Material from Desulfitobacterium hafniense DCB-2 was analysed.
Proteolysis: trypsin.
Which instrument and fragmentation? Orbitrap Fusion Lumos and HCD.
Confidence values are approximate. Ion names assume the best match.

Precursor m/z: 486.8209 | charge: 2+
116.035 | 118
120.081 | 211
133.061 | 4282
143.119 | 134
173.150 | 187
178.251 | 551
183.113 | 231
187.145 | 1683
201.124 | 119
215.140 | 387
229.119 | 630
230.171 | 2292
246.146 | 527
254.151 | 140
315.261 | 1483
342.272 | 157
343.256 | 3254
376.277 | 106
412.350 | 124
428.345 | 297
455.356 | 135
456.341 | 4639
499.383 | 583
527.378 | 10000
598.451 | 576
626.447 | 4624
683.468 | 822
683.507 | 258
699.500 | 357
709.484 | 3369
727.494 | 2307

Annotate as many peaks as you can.
y1 +N 133.061, y2 +L 246.146, b1 +[TMT6plex]-I 343.256, b2 +L 456.341, b3 +A 527.378, b4 +V 626.447, b5 +T 727.494, y1-NH3 116.035, y2-NH3 229.119, b5-H2O 709.484, a1 315.261, a2 428.345, a3 499.383, a4 598.451, a5 699.500, int VT-H2O 183.113, int TL-CO 187.145, int VT 201.124, int TL 215.140, tag ion 230.171

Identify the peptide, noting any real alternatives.
[TMT6plex]-ILAVTLN
Conf.: secure

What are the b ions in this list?
b1, b2, b3, b4 and b5.

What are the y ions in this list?
y1 and y2.

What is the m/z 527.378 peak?
m/z 527.378 is b3: the first 3 residues (ILA), charge 1+.

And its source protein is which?
PhoH family protein (Dhaf_3602, B8FQT2), residues 104 to 110.